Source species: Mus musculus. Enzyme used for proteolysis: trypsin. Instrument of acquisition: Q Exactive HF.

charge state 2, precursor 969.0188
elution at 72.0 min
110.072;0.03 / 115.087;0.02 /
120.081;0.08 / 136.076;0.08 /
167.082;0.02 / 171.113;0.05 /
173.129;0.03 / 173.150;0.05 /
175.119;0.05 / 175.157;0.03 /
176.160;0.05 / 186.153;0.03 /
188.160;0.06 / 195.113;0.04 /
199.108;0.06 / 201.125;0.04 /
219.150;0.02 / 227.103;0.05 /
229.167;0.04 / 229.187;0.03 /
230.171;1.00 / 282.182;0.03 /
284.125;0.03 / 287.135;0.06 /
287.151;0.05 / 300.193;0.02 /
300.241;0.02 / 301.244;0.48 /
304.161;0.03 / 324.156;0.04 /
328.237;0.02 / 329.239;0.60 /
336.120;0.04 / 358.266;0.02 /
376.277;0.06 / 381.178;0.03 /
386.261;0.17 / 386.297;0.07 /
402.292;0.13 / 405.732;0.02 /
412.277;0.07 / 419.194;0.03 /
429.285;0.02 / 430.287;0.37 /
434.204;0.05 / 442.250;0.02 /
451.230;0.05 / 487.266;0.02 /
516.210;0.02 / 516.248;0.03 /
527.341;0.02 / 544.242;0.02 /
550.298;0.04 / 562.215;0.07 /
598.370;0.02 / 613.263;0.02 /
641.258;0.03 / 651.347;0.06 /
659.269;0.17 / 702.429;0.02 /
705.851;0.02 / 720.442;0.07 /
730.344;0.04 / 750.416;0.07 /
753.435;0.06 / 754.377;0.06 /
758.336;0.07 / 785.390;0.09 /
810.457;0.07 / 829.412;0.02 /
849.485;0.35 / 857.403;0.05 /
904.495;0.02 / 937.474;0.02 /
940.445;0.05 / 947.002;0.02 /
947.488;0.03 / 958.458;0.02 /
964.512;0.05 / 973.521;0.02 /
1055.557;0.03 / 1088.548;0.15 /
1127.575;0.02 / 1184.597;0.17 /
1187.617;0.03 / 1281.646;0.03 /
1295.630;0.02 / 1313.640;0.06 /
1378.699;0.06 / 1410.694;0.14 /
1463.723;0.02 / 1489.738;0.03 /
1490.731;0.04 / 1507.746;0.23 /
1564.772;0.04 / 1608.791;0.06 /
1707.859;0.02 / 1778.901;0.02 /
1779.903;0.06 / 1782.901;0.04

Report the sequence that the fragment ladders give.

Precursor (2+) at m/z 969.0188: neutral mass 1936.023 Da.

With water plus a proton (19.018) as the starting point, the y ladder from the C-terminus reads:
y2 304.161: +285.143 = possibly E + R, or V + W
y3 451.230: +147.069 = F
y4 550.298: +99.068 = V
y5 651.347: +101.049 = T
y6 750.416: +99.069 = V
y7 849.485: +99.069 = V
y8 964.512: +115.027 = D
y9 1127.575: +163.063 = Y
y10 1184.597: +57.022 = G
y11 1313.640: +129.043 = E
y12 1410.694: +97.054 = P
y13 1507.746: +97.052 = P
y14 1608.791: +101.045 = T
What remains between the final y ion and the whole peptide (MH+)? 328.24 = V with the terminal +229.16

b series, read from the N-terminus, starting from a proton (1.007):
b1 329.239: +328.232 = V with the terminal +229.16
b2 430.287: +101.048 = T
b3 527.341: +97.054 = P
b5 753.435: +226.094 = possibly E + P
b6 810.457: +57.022 = G
b7 973.521: +163.064 = Y
b8 1088.548: +115.027 = D
b9 1187.617: +99.069 = V

What the steps support is [TMT6plex]-VTPPEGYDVVTVF<gap 285.143>; they leave the rest open.

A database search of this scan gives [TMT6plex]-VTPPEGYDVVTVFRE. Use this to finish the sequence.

- RE: calculated 285.144, observed 285.143
Peptide mass: 1936.014 Da (calculated).

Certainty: 99%
Annotated peaks: imm(F) 120.081; imm(Y) 136.076; internal TP-CO 171.113; internal VT-CO 173.129; internal PP 195.113; internal TP 199.108; internal VT 201.125; internal PE 227.103; tag ion 230.171; internal VVT-H2O 282.182; internal PEG 284.125; y(2)-NH3 287.135; internal VVT 300.193; a(1) 301.244; y(2) 304.161; internal PPE 324.156; b(1) 329.239; internal GYD 336.120; internal PPEG 381.178; a(2) 402.292; b(2)-H2O 412.277; b(2) 430.287; y(3)-NH3 434.204; y(3) 451.230; b(3) 527.341; internal PPEGY 544.242; y(4) 550.298; internal PEGYD 562.215; y(5) 651.347; internal PPEGYD 659.269; y(12)++ 705.851; y(6) 750.416; b(5) 753.435; y(13)++ 754.377; b(6) 810.457; y(7) 849.485; y(8)-NH3 947.488; y(8) 964.512; b(7) 973.521; b(8) 1088.548; y(9) 1127.575; y(10) 1184.597; b(9) 1187.617; y(11)-H2O 1295.630; y(11) 1313.640; y(12) 1410.694; y(13)-H2O 1489.738; y(13)-NH3 1490.731; y(13) 1507.746; y(14) 1608.791